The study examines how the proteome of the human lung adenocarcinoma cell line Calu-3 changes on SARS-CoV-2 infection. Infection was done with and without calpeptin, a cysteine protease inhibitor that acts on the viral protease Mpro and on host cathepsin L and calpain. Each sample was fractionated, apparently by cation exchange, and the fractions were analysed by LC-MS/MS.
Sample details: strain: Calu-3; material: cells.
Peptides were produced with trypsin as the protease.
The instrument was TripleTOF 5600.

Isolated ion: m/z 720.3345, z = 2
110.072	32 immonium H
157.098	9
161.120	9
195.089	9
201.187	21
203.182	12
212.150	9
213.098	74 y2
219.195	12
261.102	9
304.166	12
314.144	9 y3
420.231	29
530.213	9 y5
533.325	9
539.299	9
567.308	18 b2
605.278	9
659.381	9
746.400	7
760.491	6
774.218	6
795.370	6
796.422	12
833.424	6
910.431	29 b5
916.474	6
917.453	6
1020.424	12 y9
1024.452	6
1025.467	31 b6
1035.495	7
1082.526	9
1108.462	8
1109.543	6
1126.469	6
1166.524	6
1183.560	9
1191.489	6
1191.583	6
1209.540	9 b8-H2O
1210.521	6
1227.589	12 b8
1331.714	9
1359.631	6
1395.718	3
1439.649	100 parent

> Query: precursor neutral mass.
Taking the proton mass 1.00728 off the m/z and then multiplying by 2 gives 1438.654 Da.

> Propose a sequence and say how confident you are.
(itraq8)-DFVEDDTTHG - 99%

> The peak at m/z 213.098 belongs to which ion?
The signal at m/z 213.098 corresponds to y2, namely the last 2 residues (HG), charge 1+.

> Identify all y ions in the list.
y2, y3, y5 and y9.